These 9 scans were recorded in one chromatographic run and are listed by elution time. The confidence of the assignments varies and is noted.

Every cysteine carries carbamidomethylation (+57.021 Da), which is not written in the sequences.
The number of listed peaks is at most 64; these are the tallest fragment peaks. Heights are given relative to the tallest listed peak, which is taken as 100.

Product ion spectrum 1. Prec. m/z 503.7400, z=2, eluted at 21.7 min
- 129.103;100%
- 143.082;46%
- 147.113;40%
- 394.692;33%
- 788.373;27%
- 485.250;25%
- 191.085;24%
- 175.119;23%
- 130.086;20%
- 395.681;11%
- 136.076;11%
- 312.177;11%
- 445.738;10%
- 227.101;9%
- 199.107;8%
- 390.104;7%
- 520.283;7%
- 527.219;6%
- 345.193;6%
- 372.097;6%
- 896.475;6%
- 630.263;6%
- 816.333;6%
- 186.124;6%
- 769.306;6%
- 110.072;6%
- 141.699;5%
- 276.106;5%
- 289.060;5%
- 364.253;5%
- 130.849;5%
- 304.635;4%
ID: not identified

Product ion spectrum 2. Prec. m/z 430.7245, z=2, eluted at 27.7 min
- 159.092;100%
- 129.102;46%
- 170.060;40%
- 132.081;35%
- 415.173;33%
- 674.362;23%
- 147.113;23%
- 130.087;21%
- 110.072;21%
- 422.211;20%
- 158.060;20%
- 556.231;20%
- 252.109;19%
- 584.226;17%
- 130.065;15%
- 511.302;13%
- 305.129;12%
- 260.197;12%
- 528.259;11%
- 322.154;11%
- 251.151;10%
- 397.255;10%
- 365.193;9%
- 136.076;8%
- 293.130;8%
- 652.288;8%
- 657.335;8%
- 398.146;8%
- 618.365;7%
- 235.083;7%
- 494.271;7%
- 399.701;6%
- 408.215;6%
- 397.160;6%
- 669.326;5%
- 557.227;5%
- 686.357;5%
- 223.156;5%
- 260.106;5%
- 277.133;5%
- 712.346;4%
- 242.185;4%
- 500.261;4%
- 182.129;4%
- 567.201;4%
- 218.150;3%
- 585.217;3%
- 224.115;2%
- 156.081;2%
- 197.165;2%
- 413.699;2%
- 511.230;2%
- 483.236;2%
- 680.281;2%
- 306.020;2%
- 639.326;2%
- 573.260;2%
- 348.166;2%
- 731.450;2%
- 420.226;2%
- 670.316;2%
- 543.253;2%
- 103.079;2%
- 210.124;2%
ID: unidentified

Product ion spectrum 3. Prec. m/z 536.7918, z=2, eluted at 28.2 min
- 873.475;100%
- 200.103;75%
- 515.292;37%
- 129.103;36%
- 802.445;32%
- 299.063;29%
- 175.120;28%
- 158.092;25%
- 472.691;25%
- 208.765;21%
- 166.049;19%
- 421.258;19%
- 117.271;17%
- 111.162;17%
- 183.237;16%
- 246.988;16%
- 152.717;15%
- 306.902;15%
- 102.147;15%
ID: AQASSIPVGSR
Confidence: good
Chemical formula: C44H77N15O16 | Theoretical neutral mass: 1071.5673 Da | Mass error: +1.7 ppm | Explained intensity: 53% | Backbone bonds with an ion: 4 of 10
Assignments: {"y1-NH3": 158.092, "y1": 175.120, "b2": 200.103, "y5": 515.292, "y8": 802.445, "y9": 873.475}

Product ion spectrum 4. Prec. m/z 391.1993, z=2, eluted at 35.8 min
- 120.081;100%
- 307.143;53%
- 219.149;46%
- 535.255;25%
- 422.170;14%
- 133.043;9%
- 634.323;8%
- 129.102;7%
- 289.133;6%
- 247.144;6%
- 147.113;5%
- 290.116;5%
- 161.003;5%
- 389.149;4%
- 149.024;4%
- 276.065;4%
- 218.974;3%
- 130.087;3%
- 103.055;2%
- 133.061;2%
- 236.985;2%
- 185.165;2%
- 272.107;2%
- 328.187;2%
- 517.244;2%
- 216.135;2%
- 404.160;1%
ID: no peptide assigned

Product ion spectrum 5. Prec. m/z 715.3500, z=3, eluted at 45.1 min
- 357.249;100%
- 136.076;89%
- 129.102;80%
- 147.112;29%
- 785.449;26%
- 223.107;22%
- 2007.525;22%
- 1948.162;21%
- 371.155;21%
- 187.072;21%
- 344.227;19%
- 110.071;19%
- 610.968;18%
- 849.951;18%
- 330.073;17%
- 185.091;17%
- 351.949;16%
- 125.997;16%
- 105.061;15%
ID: unassigned

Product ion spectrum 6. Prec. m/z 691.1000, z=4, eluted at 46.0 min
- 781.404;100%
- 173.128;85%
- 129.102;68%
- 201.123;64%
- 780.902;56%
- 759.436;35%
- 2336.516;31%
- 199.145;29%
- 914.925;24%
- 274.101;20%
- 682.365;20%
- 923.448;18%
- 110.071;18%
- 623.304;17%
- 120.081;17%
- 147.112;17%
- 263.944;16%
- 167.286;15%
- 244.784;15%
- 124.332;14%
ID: no peptide assigned

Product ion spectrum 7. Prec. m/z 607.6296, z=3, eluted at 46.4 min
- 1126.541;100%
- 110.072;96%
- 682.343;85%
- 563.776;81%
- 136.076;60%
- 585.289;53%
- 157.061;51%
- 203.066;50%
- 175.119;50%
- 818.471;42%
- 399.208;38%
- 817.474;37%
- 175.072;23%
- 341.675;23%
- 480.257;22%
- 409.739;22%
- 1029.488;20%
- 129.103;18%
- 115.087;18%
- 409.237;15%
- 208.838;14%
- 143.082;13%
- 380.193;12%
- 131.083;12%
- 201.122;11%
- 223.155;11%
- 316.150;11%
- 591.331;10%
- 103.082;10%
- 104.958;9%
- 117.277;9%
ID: unidentified

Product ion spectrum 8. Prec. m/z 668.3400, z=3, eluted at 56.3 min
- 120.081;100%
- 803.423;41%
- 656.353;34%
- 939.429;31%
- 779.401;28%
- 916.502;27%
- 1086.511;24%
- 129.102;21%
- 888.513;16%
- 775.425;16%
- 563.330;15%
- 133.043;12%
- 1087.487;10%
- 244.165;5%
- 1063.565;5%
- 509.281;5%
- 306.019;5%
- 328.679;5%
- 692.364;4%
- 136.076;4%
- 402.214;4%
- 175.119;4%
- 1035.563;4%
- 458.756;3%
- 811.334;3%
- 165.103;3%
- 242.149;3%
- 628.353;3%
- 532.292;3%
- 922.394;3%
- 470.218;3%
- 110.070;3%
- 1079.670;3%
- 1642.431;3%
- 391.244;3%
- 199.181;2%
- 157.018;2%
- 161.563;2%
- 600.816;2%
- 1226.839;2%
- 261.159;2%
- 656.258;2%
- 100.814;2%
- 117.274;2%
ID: RPPSAFFLFCSEYRPK isolated at M+1
Confidence: good
Chemical formula: C94H136N24O23S | Theoretical neutral mass: 2000.9931 Da | Explained intensity: 87% | Backbone bonds with an ion: 9 of 15
Assignments: {"imm F": 120.081, "y1-H2O": 129.102, "imm C(cam)": 133.043, "imm Y": 136.076, "y2": 244.165, "int. FL": 261.159, "b6(2+)": 328.679, "b7(2+)": 402.214, "b8(2+)": 458.756, "y7(2+)": 470.218, "b5": 509.281, "b9(2+)": 532.292, "y4": 563.330, "a6": 628.353, "b6": 656.353, "y5": 692.364, "a7": 775.425, "y6": 779.401, "b7": 803.423, "a8": 888.513, "b8": 916.502, "y7-NH3": 922.394, "y7": 939.429, "b9": 1063.565, "y8": 1086.511}

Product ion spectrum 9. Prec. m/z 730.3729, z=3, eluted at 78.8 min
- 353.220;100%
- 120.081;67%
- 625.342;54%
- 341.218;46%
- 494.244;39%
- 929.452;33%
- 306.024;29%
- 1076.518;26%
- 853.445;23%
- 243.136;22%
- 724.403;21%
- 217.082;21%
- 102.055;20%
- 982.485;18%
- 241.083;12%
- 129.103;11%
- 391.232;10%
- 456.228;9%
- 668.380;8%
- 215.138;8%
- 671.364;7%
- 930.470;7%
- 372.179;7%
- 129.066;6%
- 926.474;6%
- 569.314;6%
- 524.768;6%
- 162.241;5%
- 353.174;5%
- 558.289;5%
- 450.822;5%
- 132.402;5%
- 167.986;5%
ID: unidentified

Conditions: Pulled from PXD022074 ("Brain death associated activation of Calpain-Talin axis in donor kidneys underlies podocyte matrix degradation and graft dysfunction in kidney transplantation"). Sample: Homo sapiens. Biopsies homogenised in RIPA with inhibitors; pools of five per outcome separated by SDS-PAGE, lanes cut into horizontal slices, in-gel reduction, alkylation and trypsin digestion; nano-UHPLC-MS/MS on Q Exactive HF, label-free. The sample: run type: fraction series; material: kidney cortex biopsy, pooled; fraction: gel slice 18. Cleavage enzyme: trypsin. Tandem mass spectra were obtained on Q Exactive HF.